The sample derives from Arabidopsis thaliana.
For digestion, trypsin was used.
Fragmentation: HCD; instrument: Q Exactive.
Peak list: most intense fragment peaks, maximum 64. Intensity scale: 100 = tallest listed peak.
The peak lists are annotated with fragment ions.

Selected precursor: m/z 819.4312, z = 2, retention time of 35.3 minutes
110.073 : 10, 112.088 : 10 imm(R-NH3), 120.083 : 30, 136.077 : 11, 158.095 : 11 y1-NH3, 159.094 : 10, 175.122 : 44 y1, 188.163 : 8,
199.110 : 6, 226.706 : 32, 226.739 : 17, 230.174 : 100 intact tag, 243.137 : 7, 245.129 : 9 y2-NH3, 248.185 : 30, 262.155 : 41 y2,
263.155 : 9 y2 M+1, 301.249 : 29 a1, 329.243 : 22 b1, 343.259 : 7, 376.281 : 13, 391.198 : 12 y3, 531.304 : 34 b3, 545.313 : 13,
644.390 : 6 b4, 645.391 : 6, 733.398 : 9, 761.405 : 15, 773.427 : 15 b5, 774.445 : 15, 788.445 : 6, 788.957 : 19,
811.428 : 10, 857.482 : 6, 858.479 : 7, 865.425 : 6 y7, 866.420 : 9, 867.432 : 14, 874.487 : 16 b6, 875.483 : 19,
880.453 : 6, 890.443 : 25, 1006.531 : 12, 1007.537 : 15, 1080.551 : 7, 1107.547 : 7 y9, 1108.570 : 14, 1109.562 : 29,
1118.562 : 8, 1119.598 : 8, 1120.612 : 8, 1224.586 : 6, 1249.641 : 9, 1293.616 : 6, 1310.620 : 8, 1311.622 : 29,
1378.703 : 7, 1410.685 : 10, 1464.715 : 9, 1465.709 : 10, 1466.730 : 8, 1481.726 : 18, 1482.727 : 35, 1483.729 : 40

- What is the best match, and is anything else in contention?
  [TMT6plex]-VSDLETMLEESR
ID confidence: 99%

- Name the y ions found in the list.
  y1, y2, y3, y7 and y9.

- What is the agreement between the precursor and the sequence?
  Theoretical m/z 819.4163; mass error +18.2 ppm.

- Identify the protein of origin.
  MFP1 (AXX17_At3g16790, A0A178VGM4), residues 454 to 465.